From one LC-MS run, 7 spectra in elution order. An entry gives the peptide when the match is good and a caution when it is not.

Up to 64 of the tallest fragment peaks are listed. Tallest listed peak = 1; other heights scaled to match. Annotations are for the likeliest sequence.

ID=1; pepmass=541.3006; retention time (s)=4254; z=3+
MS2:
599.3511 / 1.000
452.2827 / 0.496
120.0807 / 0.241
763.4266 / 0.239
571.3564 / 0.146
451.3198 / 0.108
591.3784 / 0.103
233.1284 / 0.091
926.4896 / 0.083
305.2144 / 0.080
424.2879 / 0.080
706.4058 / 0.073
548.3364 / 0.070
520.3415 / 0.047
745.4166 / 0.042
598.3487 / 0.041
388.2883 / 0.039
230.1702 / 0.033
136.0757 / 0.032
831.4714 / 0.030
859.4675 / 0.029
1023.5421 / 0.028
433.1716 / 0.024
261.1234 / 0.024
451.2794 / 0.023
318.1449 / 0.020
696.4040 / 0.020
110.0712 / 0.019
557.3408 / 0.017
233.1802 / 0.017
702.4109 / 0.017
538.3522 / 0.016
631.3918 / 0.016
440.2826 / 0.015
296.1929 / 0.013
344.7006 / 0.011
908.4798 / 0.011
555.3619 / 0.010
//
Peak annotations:
m/z 451.3198: y1 +K(+304.21)
m/z 520.3415: y2 +S(-18.01)
m/z 591.3784: y3 +A
m/z 296.1929: y3^2
m/z 706.4058: y4 +D
m/z 763.4266: y5 +G
m/z 926.4896: y6 +Y
m/z 1023.5421: y7 +P
m/z 452.2827: b1 +(+304.21)-F
m/z 599.3511: b2 +F
m/z 696.4040: b3 +P
m/z 859.4675: b4 +Y
m/z 344.7006: y4-H2O^2
m/z 745.4166: y5-H2O
m/z 908.4798: y6-H2O
m/z 424.2879: a1
m/z 571.3564: a2
m/z 831.4714: a4
m/z 233.1284: int. PY-CO
m/z 261.1234: int. PY
m/z 318.1449: int. PYG
m/z 433.1716: int. PYGD
m/z 120.0807: immonium F
m/z 136.0757: immonium Y
m/z 305.2144: tag ion
Best candidate: (+304.21)-FFPYGDAS(-18.01)K(+304.21)
Probability correct: 85%
Stretches of unproven order: none

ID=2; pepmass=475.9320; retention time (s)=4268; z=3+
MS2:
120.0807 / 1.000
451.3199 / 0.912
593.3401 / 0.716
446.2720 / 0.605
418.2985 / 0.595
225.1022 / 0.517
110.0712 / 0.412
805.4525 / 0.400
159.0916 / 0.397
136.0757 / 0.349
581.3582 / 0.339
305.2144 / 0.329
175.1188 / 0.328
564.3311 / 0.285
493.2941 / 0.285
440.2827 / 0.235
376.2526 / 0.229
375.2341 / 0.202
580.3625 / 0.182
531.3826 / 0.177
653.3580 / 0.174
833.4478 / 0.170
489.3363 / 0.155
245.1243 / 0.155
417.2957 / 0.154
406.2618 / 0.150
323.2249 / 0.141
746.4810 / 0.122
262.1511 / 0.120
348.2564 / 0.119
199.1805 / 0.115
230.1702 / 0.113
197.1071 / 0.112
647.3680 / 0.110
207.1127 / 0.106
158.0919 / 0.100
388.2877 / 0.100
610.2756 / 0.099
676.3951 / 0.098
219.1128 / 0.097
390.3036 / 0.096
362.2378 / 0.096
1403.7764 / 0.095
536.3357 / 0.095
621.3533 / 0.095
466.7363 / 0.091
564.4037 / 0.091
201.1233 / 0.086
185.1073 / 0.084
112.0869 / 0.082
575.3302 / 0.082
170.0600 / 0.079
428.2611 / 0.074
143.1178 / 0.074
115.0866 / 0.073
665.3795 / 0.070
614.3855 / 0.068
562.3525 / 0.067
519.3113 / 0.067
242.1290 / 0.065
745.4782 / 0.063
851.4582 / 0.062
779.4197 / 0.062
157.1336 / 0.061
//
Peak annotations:
m/z 175.1188: y1 +R
m/z 262.1511: y2 +S
m/z 375.2341: y3 +L
m/z 446.2720: y4 +A
m/z 593.3401: y5 +F
m/z 779.4197: y6 +W
m/z 406.2618: b1 +(+304.21)-T
m/z 493.2941: b2 +S
m/z 564.3311: b3 +A
m/z 647.3680: b4 +T(-18.01)
m/z 833.4478: b5 +W
m/z 158.0919: y1-NH3
m/z 245.1243: y2-NH3
m/z 428.2611: y4-H2O
m/z 575.3302: y5-H2O
m/z 536.3357: a3
m/z 805.4525: a5
m/z 112.0869: immonium R-NH3
m/z 120.0807: immonium F
m/z 159.0916: immonium W
m/z 305.2144: tag ion
Best candidate: (+304.21)-TSAT(-18.01)WFALSR
Probability correct: 85%
Stretches of unproven order: none

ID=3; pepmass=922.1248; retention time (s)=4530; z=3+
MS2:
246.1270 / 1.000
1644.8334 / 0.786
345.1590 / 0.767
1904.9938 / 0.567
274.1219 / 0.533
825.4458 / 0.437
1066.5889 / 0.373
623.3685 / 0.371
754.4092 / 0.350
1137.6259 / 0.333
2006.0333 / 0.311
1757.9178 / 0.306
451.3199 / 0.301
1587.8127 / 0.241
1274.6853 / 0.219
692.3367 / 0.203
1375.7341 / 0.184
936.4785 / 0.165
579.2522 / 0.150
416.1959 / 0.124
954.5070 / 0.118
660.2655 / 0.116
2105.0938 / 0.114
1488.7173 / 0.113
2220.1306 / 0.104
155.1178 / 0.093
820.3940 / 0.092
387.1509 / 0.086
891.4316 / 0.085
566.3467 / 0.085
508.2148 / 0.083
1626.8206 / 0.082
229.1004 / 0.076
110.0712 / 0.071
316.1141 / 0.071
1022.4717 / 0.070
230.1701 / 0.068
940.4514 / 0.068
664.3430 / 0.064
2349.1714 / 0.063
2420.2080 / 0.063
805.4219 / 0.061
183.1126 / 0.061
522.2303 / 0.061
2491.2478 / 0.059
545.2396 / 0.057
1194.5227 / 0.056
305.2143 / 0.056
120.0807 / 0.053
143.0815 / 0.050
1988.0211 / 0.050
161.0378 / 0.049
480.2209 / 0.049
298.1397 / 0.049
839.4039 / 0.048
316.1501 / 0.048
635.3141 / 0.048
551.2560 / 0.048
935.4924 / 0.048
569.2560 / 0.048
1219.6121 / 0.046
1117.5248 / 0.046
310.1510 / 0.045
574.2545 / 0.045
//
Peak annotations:
m/z 451.3199: y1 +K(+304.21)
m/z 566.3467: y2 +D
m/z 623.3685: y3 +G
m/z 754.4092: y4 +M
m/z 825.4458: y5 +A
m/z 1066.5889: y7 +IQ
m/z 1137.6259: y8 +A
m/z 1274.6853: y9 +H
m/z 1375.7341: y10 +T
m/z 1587.8127: y12 +PD
m/z 1644.8334: y13 +G
m/z 1757.9178: y14 +I
m/z 1904.9938: y15 +F
m/z 2006.0333: y16 +T
m/z 2105.0938: y17 +V
m/z 2220.1306: y18 +D
m/z 2349.1714: y19 +E
m/z 2420.2080: y20 +A
m/z 2491.2478: y21 +A
m/z 274.1219: b2 +C(+57.02)L
m/z 345.1590: b3 +A
m/z 416.1959: b4 +A
m/z 545.2396: b5 +E
m/z 660.2655: b6 +D
m/z 935.4924: y6-H2O
m/z 936.4785: y6-NH3
m/z 1626.8206: y13-H2O
m/z 1988.0211: y16-H2O
m/z 246.1270: a2
m/z 143.0815: int. AA
m/z 298.1397: int. DVT-H2O
m/z 310.1510: int. THA
m/z 316.1141: int. AED
m/z 316.1501: int. DVT
m/z 387.1509: int. AAED
m/z 522.2303: int. PDTHA
m/z 635.3141: int. PDTHAI
m/z 110.0712: immonium H
m/z 120.0807: immonium F
m/z 305.2143: tag ion
Best candidate: C(+57.02)LAAEDVTFIGPDTHAIQAMGDK(+304.21)
Probability correct: 99%
Organism: Rattus norvegicus | Stretches of unproven order: C1-L2, P12-D13, I17-Q18

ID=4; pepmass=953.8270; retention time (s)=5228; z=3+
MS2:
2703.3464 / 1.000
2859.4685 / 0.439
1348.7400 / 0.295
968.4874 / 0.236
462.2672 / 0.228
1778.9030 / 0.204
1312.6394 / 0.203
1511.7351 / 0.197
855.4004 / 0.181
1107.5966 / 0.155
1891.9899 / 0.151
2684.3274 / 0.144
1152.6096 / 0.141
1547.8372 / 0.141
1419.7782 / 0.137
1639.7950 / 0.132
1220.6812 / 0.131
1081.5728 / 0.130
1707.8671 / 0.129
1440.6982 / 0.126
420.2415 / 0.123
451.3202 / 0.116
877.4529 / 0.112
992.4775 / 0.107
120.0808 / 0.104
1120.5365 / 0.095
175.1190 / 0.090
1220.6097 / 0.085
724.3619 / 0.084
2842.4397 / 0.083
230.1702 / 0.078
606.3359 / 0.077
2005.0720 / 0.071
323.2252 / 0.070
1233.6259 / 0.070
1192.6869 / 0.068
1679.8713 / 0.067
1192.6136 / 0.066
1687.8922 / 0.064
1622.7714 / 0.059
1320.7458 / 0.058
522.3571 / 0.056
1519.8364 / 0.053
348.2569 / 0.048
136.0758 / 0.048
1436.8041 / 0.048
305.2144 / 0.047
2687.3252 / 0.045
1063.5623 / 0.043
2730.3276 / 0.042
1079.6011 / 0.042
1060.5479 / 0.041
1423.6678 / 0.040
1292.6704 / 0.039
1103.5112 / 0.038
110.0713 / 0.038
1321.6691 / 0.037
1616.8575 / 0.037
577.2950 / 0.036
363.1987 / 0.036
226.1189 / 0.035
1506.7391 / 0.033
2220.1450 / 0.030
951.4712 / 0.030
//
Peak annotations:
m/z 175.1190: y1 +R
m/z 855.4004: y7
m/z 968.4874: y8 +I
m/z 1081.5728: y9 +L
m/z 1292.6704: y22^2
m/z 1778.9030: b15
m/z 1891.9899: b16 +L
m/z 2005.0720: b17 +I
m/z 951.4712: y8-NH3
m/z 2859.4685: parent
m/z 110.0713: immonium H
m/z 120.0808: immonium F
m/z 136.0758: immonium Y
Best candidate: FQYIFEGLGHLISC(+57.02)ILINGAQYFR
Probability correct: 60%

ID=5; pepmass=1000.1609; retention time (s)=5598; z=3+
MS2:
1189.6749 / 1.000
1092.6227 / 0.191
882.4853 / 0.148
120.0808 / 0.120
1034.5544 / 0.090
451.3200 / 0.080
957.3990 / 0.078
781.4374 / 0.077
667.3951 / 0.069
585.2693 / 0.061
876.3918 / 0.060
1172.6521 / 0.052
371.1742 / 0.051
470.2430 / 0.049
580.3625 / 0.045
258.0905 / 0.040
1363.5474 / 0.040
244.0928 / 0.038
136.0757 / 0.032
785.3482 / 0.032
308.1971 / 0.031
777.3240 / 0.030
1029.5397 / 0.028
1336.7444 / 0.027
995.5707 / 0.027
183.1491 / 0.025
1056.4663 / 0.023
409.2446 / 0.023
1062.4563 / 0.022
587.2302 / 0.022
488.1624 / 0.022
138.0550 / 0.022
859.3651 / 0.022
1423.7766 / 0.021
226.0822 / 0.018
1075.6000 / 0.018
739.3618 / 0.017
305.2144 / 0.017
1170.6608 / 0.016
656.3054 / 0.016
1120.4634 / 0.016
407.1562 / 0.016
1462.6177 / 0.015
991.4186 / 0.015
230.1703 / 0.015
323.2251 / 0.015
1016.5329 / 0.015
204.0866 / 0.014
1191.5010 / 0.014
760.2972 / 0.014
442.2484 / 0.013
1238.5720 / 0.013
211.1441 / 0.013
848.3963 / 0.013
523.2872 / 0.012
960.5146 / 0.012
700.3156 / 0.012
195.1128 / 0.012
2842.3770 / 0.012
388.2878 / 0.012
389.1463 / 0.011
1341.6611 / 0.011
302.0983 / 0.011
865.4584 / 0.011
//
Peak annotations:
m/z 451.3200: y1 +K(+304.21)
m/z 580.3625: y2 +E
m/z 667.3951: y3 +S
m/z 781.4374: y4 +N
m/z 882.4853: y5 +T
m/z 995.5707: y6 +I
m/z 1092.6227: y7 +P
m/z 1189.6749: y8 +P
m/z 1336.7444: y9 +F
m/z 1423.7766: y10 +S
m/z 244.0928: b2 +EN
m/z 407.1562: b3 +Y
m/z 777.3240: b6 +PC(+57.02)L
m/z 876.3918: b7 +V
m/z 991.4186: b8 +D
m/z 1062.4563: b9 +A
m/z 1191.5010: b10 +E
m/z 1363.5474: b12 +GD
m/z 1462.6177: b13 +V
m/z 865.4584: y5-NH3
m/z 1075.6000: y7-NH3
m/z 1172.6521: y8-NH3
m/z 226.0822: b2-H2O
m/z 389.1463: b3-H2O
m/z 760.2972: b6-NH3
m/z 859.3651: b7-NH3
m/z 848.3963: a7
m/z 183.1491: int. PI-CO
m/z 195.1128: int. PP
m/z 211.1441: int. PI
m/z 258.0905: int. PC(+57.02)
m/z 302.0983: int. EGD
m/z 308.1971: int. PPI
m/z 371.1742: int. PC(+57.02)L
m/z 409.2446: int. PPIT
m/z 470.2430: int. PC(+57.02)LV
m/z 523.2872: int. PPITN
m/z 585.2693: int. PC(+57.02)LVD
m/z 656.3054: int. PC(+57.02)LVDA
m/z 120.0808: immonium F
m/z 136.0757: immonium Y
m/z 305.2144: tag ion
Best candidate: ENYPC(+57.02)LVDAEGDVISFPPITNSEK(+304.21)
Probability correct: 99%
Organism: Rattus norvegicus | Stretches of unproven order: E1-N2, P4-L6, G11-D12

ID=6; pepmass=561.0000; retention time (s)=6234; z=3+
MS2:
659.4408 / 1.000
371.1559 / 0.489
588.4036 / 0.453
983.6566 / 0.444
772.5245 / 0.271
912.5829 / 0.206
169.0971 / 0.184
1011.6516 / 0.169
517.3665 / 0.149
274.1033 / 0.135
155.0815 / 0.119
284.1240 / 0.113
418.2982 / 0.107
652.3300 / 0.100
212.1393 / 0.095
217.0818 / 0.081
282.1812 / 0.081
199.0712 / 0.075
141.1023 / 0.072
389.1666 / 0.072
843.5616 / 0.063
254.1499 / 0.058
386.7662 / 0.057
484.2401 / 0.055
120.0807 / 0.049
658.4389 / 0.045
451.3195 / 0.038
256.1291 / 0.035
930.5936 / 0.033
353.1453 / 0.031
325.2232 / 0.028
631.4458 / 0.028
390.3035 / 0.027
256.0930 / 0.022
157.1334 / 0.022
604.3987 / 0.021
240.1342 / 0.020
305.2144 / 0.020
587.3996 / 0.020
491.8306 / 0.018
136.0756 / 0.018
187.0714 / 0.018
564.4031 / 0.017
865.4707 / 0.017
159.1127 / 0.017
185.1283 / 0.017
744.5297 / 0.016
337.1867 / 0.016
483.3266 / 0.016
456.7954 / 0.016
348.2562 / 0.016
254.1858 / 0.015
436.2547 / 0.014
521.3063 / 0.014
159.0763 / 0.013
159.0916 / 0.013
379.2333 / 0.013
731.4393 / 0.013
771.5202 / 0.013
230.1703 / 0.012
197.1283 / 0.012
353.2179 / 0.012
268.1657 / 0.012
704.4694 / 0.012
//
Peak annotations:
m/z 217.0818: y2 +ES(-18.01)
m/z 274.1033: y3 +G
m/z 371.1559: y4 +P
m/z 484.2401: y5 +L
m/z 652.3300: y7 +PA
m/z 418.2982: b1 +(+304.21)-L
m/z 517.3665: b2 +V
m/z 588.4036: b3 +A
m/z 659.4408: b4 +A
m/z 772.5245: b5 +L
m/z 843.5616: b6 +A
m/z 930.5936: b7 +S
m/z 199.0712: y2-H2O
m/z 256.0930: y3-H2O
m/z 353.1453: y4-H2O
m/z 912.5829: b7-H2O
m/z 1011.6516: b8-H2O
m/z 390.3035: a1
m/z 631.4458: a4
m/z 744.5297: a5
m/z 141.1023: int. PA-CO
m/z 155.0815: int. PG
m/z 157.1334: int. AL-CO
m/z 159.0763: int. AS
m/z 169.0971: int. PA
m/z 185.1283: int. AL
m/z 187.0714: int. GE
m/z 197.1283: int. VP
m/z 268.1657: int. VPA
m/z 282.1812: int. PAL
m/z 284.1240: int. PGE
m/z 379.2333: int. PALP
m/z 436.2547: int. PALPG
m/z 305.2144: tag ion
Best candidate: (+304.21)-LVAALASVPALPGES(-18.01)
Probability correct: 55%
Also possible: (+304.21)-LVAALASVPALPGE(-18.01)S (35%)

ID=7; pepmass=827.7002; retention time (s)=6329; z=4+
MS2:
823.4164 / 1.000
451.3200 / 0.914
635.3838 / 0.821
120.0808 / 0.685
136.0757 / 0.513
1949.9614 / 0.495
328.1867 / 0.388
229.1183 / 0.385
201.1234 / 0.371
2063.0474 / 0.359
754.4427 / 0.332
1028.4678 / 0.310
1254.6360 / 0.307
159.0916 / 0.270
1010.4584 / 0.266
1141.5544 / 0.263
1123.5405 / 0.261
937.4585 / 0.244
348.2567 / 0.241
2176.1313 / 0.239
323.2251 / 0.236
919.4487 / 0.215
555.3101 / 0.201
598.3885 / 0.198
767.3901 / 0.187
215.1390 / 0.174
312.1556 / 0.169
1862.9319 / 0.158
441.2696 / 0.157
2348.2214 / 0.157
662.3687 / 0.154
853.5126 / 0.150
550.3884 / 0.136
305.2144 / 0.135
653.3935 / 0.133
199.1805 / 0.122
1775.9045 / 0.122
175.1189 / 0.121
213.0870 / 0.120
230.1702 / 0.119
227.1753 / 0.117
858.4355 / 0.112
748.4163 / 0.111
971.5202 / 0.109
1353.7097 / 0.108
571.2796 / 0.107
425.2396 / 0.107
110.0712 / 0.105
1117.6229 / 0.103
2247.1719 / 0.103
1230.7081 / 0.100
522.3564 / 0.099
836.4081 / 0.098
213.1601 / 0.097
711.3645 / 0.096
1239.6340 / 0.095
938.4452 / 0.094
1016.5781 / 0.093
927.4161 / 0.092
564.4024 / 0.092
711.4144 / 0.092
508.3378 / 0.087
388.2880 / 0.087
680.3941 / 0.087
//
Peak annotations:
m/z 451.3200: y1 +K(+304.21)
m/z 653.3935: y2 +W(+15.99)
m/z 754.4427: y3 +T
m/z 853.5126: y4 +V
m/z 1016.5781: y5 +Y
m/z 1117.6229: y6 +T
m/z 1230.7081: y7 +L
m/z 555.3101: b2 +(+304.21)-YS
m/z 767.3901: b4 +PD
m/z 927.4161: b5 +C(+57.02)
m/z 1028.4678: b6 +T
m/z 1141.5544: b7 +I
m/z 1254.6360: b8 +I
m/z 1353.7097: b9 +V
m/z 635.3838: y2-H2O
m/z 1010.4584: b6-H2O
m/z 1123.5405: b7-H2O
m/z 312.1556: int. PVD
m/z 328.1867: int. VDI
m/z 425.2396: int. PVDI
m/z 441.2696: int. VDIL
m/z 136.0757: immonium Y
m/z 159.0916: immonium W
m/z 305.2144: tag ion
Best candidate: (+304.21)-YSPDC(+57.02)TIIVVSNPVDILTYVTW(+15.99)K(+304.21)
Probability correct: 90%
Organism: Rattus norvegicus | Stretches of unproven order: Y1-S2, P3-D4, V10-I16

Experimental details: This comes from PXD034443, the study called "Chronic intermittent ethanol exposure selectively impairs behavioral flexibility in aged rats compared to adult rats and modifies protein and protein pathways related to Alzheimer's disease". Taxon: Rattus norvegicus. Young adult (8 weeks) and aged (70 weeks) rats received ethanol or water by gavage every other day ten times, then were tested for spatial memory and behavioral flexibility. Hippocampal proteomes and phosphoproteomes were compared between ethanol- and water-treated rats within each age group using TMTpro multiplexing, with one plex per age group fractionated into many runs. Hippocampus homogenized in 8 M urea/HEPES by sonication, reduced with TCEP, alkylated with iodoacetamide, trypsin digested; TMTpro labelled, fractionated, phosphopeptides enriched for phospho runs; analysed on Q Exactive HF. Conditions of this sample: material: hippocampus; time: young adult (8 weeks old at start); tmt mix: ethanol gavage and water gavage rats; fraction: 15. The protease used was trypsin. Tandem mass spectra were obtained on Q Exactive HF.